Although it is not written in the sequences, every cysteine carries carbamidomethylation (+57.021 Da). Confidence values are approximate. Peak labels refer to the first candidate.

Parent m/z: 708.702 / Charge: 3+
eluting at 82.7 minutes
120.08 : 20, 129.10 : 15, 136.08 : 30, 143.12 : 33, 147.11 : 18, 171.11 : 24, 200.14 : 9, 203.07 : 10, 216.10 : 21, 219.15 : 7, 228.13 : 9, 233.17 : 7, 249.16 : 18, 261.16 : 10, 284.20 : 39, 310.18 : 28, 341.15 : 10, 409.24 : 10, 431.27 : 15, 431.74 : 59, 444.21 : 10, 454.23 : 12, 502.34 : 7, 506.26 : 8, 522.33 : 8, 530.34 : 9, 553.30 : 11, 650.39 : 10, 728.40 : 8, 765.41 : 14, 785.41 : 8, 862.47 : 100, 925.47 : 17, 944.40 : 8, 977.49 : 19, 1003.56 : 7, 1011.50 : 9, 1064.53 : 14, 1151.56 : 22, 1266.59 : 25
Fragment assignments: y1 (147.11) | y2 (310.18) | y3 (409.24) | y4 (522.33) | y5 (650.39) | y6 (765.41) | y7 (862.47) | y7++ (431.74) | y8 (977.49) | y9 (1064.53) | y10 (1151.56) | y11 (1266.59) | b2 (171.11) | b3 (284.20) | b4 (431.27) | b5 (530.34) | y1-H2O (129.10) | b7-NH3 (728.40) | a2 (143.12) | a5 (502.34) | int NI-CO (200.14) | int DS (203.07) | int TN (216.10) | int NI (228.13) | int LF-CO (233.17) | int LF (261.16) | int PDQ (341.15) | int TNID (444.21) | int PDQL (454.23) | int PDQLV (553.30) | immonium F (120.08) | immonium Y (136.08)
Ranking:
  GLLFVTNIDSSDPDQLVYK, 99%
Chemical formula: C96H150N22O32 | Share of listed intensity explained: 88% | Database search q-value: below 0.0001 | Source protein: Integrin alpha-7 (Itga7, Q61738) | Protein positions: 268-286 | Neutral mass: 2123.084 Da

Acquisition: This one is from Mus musculus. The sample: material: primary myoblasts; genotype: floxed control (Tnf flox); time: 2 days differentiation; extract: cytoplasmic protein fraction. Proteins were proteolysed with trypsin. Fragment spectra were generated by HCD and measured on Orbitrap Exploris 480.